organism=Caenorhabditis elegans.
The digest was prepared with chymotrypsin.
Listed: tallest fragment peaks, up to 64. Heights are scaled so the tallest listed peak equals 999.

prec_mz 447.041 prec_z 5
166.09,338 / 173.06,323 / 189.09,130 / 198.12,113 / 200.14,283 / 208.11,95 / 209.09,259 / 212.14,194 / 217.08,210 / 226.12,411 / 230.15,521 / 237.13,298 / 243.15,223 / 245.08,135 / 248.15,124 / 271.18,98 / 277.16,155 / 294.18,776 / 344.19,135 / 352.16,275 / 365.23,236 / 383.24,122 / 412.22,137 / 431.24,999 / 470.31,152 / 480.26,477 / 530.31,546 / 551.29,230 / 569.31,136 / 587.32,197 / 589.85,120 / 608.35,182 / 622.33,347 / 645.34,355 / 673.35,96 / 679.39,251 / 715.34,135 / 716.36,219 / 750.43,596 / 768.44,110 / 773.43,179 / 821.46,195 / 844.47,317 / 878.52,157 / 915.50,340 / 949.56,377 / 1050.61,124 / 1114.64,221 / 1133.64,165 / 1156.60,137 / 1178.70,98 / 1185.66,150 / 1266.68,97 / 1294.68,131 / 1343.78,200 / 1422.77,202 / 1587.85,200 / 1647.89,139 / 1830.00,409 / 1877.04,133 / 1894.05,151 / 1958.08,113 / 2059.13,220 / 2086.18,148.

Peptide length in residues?
It contains 20 residues.

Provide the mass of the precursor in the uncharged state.
Using (m/z − 1.00728) × 5, the mass is 2230.169 Da.

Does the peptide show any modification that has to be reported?
No reportable modification.

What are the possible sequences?
GDTKNKDETKAKAAKDVHKF (99%)

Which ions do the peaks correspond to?
166.09 y1; 173.06 b2; 271.18 int(AKA); 277.16 y2-NH3; 294.18 y2; 344.19 int(TKN); 352.16 int(DVH); 365.23 int(VHK); 431.24 y3; 480.26 int(KDVH); 530.31 y4; 645.34 y5; 773.43 y6; 844.47 y7; 915.50 y8; 1114.64 y10; 1343.78 y12; 1587.85 y14; 1830.00 y16; 1958.08 y17; 2059.13 y18

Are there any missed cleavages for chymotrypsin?
No missed sites.